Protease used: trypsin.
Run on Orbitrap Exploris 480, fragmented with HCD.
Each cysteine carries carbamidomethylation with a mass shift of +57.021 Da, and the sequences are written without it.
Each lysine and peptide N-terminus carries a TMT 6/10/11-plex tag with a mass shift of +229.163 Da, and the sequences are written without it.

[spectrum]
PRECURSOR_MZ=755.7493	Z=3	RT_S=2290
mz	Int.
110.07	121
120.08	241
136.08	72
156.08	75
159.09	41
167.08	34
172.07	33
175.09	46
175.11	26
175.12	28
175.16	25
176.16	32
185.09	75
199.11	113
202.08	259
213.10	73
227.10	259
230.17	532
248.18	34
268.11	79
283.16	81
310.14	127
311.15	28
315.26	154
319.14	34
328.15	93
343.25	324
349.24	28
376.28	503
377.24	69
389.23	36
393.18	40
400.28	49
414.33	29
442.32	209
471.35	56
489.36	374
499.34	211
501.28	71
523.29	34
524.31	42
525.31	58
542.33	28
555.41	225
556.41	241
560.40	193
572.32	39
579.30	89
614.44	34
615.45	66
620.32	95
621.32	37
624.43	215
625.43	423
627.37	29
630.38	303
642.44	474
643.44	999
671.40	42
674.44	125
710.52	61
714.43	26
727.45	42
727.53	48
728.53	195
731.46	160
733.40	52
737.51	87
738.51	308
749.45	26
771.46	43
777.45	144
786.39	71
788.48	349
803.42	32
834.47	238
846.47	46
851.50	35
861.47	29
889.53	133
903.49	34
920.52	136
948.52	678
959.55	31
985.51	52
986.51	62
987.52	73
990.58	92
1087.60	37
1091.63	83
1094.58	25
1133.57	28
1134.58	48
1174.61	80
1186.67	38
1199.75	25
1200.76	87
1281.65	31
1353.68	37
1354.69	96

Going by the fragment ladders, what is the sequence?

The precursor appears at m/z 755.7493 with charge 3+; its neutral mass is 2264.226 Da.

Start at 19.018 (water plus a proton) and follow the y series from the C-terminus:
y1 376.28: +357.26 = K(+229.16)
y2 489.36: +113.08 = L/I
y3 560.40: +71.04 = A
y4 674.44: +114.04 = N
y5 731.46: +57.02 = G
y6 788.48: +57.02 = G
y7 889.53: +101.05 = T
y8 990.58: +101.05 = T
y9 1091.63: +101.05 = T
What is left from the last y ion to MH+: 1173.60 = a gap of unknown composition

Reading from the N-terminal end, the b series starts at a proton (1.007):
b1 343.25: +342.24 = L/I with the terminal +229.16
b2 400.28: +57.03 = G
b3 499.34: +99.06 = V
b4 630.38: +131.04 = M
b5 777.45: +147.07 = F
b6 834.47: +57.02 = G
b7 948.52: +114.05 = N
b9 1174.61: +226.09 = a gap, perhaps E + P

Putting the steps together: LGVMFGN{226.09}TTTGGNALK. This is not a full sequence. Each L may be isoleucine.

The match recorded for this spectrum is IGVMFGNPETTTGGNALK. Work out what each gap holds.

226.09 = PE (calculated 226.095)
The whole peptide comes to 2264.224 Da, against 2264.226 measured.

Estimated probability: 0.99
Peak annotations:
948.52: b7+
230.17: whole tag
376.28: y1+
489.36: y2+
788.48: y6+
343.25: b1+
630.38: b4+
120.08: immonium F
834.47: b6+
499.34: b3+
560.40: y3+
731.46: y5+
315.26: a1+
777.45: b5+
920.52: a7+
889.53: y7+
310.14: internal PET-H2O
674.44: y4+
328.15: internal PET
990.58: y8+
1091.63: y9+
1174.61: b9+
471.35: a3+
400.28: b2+
771.46: y6-NH3+
319.14: internal FGN
714.43: y5-NH3+
749.45: a5+